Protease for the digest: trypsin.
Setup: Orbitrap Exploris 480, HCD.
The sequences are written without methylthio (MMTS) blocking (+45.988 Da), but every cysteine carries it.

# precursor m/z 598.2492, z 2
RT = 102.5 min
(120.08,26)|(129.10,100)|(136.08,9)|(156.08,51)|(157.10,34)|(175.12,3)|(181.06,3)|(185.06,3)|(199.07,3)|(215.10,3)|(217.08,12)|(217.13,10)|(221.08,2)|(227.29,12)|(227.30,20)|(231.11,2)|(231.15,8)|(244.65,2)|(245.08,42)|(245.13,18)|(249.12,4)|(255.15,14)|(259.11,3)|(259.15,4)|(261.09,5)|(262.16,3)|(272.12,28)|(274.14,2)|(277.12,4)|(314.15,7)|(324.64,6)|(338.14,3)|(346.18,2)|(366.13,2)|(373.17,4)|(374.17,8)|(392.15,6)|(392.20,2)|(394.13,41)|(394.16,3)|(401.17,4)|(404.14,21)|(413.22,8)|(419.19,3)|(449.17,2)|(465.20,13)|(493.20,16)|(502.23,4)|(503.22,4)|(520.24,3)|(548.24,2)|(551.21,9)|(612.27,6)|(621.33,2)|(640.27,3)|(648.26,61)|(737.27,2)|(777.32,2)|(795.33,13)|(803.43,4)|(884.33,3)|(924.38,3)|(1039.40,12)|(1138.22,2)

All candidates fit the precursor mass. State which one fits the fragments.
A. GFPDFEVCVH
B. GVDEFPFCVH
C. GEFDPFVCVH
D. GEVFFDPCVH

Option B.

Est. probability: 99%
Ions assigned:
120.08 imm. F
129.10 a2
156.08 y1
157.10 b2
215.10 int. VD
217.08 int. DE-28
217.13 int. FP-28
245.08 int. DE
245.13 int. FP
249.12 int. EF-28
255.15 y2
259.11 int. EF-18
272.12 b3
277.12 int. EF
324.64 y5^2
373.17 a4
374.17 int. EFP
392.15 int. DEF
392.20 int. FPF
394.13 int. PFC
401.17 b4
404.14 y3
493.20 int. PFCV
520.24 a5
548.24 b5
551.21 y4
648.26 y5
795.33 y6
924.38 y7
1039.40 y8